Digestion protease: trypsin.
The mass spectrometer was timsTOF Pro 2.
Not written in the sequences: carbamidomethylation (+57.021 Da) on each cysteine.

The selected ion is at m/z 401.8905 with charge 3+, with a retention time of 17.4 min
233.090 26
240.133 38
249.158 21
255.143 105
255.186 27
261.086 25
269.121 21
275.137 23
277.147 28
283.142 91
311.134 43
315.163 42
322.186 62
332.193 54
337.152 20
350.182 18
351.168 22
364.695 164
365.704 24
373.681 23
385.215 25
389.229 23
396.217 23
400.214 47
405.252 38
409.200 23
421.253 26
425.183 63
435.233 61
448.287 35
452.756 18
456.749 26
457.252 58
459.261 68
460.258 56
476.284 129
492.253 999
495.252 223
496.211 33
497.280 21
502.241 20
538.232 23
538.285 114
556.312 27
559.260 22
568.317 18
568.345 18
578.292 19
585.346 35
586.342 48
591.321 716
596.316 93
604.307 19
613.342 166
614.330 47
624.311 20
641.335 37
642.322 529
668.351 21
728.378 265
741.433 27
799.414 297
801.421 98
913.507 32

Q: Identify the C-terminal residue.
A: R, arginine.

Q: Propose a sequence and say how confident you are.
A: KYLAHVGYPR
Match probability: 99%

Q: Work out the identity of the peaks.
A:
435.233 y3
492.253 y4
591.321 y5
728.378 y6
364.695 y6(2+)
799.414 y7
400.214 y7(2+)
456.749 y8(2+)
538.285 y9(2+)
405.252 b3
476.284 b4
613.342 b5
385.215 b7(2+)
255.143 y2-NH3
275.137 b2-NH3
459.261 b4-NH3
596.316 b5-NH3
448.287 a4
585.346 a5
396.217 prec-NH3(3+)
322.186 internal LAH
421.253 internal LAHV

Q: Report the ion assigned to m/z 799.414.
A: m/z 799.414 is labelled y7, which refers to the last 7 residues (AHVGYPR), charge 1+.

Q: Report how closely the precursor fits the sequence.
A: The m/z calculates to 401.8926, so the error is -5.3 ppm.